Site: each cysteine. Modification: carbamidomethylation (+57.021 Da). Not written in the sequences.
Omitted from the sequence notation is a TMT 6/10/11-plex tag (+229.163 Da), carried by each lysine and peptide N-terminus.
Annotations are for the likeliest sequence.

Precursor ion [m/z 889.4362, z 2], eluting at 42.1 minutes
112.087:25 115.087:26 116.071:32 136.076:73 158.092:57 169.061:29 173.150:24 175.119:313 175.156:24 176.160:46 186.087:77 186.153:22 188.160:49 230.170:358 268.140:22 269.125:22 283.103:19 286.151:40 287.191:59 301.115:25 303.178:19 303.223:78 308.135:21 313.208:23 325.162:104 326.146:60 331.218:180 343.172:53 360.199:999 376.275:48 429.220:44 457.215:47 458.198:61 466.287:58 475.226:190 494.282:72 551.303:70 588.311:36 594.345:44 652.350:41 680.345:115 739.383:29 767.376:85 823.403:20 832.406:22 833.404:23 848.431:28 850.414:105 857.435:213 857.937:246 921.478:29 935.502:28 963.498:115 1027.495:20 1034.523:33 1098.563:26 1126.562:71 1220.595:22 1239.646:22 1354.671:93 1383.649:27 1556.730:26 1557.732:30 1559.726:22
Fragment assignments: 175.12 y1 +R; 303.18 y2 +Q; 360.20 y3 +G; 475.23 y4 +D; 588.31 y5 +L; 331.22 b1 +T; 494.28 b2 +Y; 551.30 b3 +G; 680.35 b4 +E; 767.38 b5 +S; 1027.50 b7 +M[Oxidation]L; 158.09 y1-NH3; 286.15 y2-NH3; 343.17 y3-NH3; 457.22 y4-H2O; 458.20 y4-NH3; 1034.52 y9-CH4SO; 1220.60 y11-CH4SO; 1383.65 y12-CH4SO; 850.41 b6-CH4SO; 963.50 b7-CH4SO; 1126.56 b8-CH4SO; 1239.65 b9-CH4SO; 1354.67 b10-CH4SO; 303.22 a1; 466.29 a2; 652.35 a4; 739.38 a5; 857.44 precursor-CH4SO 2+; 186.09 internal-GQ; 301.12 internal-DGQ; 112.09 immonium R-NH3; 136.08 immonium Y; 230.17 whole tag; 857.94 precursor-CH4SO 2+ isotope
Candidate: TYGESM[Oxidation]LYLDGQR [99%]
Modifications: oxidation on M6
Intensity explained: 81%
Bonds covered: 11 of 12
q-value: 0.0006
Order not fixed by the main ion series: M6-L7

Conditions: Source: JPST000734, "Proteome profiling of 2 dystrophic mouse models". The sample was sourced from Mus musculus. Digest: trypsin. MS/MS on Q Exactive, fragmentation by HCD.